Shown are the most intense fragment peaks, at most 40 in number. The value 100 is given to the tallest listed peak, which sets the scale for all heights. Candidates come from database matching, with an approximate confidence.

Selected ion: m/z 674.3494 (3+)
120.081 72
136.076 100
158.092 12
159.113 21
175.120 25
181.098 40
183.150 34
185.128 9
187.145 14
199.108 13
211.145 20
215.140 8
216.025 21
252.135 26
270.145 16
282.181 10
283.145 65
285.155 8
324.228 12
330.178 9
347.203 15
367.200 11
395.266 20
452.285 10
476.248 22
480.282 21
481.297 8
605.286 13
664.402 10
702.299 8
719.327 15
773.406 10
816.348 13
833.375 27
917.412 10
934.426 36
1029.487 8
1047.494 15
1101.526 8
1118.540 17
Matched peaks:
175.120	y(1)
347.203	y(3)
476.248	y(4)
605.286	y(5)
719.327	y(6)
833.375	y(7)
934.426	y(8)
1047.494	y(9)
1118.540	y(10)
158.092	y(1)-17
330.178	y(3)-17
702.299	y(6)-17
816.348	y(7)-17
917.412	y(8)-17
1029.487	y(9)-18
1101.526	y(10)-17
283.145	a(2)
181.098	int(PT-18)
183.150	int(PI-28)
185.128	int(LA)
187.145	int(LT-28)
199.108	int(PT)
211.145	int(PI)
215.140	int(LT)
252.135	int(PTA-18)
270.145	int(PTA)
282.181	int(API)
324.228	int(PIL)
395.266	int(APIL)
480.282	int(PTAPI)
120.081	imm F
136.076	imm Y
Candidate: YFPTAPILALTNNEETAR
Probability correct: 0.99
Modifications: none | Monoisotopic mass: 2020.0266 Da | Mass error: -0.1 ppm | Share of listed intensity explained: 88% | From protein: Pyruvate kinase (pykF, B4EWN5) | Observed mass: 2020.026 Da | Order not shown by the fragments: Y1-L8, T16-A17

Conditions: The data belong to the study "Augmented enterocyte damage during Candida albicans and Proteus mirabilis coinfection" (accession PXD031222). Species in the dataset: Candida albicans and Proteus mirabilis HI4320. The sample was digested using trypsin. Instrument of acquisition: Q Exactive HF.